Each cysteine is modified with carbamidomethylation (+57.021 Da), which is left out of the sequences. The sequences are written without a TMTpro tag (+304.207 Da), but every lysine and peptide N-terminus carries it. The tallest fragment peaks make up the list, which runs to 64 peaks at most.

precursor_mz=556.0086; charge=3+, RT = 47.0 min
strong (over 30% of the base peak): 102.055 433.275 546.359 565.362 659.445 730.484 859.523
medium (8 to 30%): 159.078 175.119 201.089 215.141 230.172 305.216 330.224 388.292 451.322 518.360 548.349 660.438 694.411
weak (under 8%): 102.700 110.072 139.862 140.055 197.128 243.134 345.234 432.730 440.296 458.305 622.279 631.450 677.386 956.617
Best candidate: QLIAELENK
Confidence in the match: 0.99
Elemental formula: C62[13C]14H130N14[15N]4O22
Theoretical neutral mass: 1664.9958 Da
Error: +4.9 ppm
Fragment annotation:
imm. E 102.055
int(AE) 201.089
int(EL-CO) 215.141
int(EL) 243.134
whole tag 305.216
b1 433.275
y1 451.322
a2 518.360
b2 546.359
y2 565.362
a3 631.450
b3 659.445
y3-NH3 677.386
y3 694.411
b4 730.484
b5 859.523

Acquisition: The sample material stems from Mus musculus. The sample: material: medial prefrontal cortex. The digest was prepared with trypsin. Acquisition was done on Orbitrap Fusion Lumos.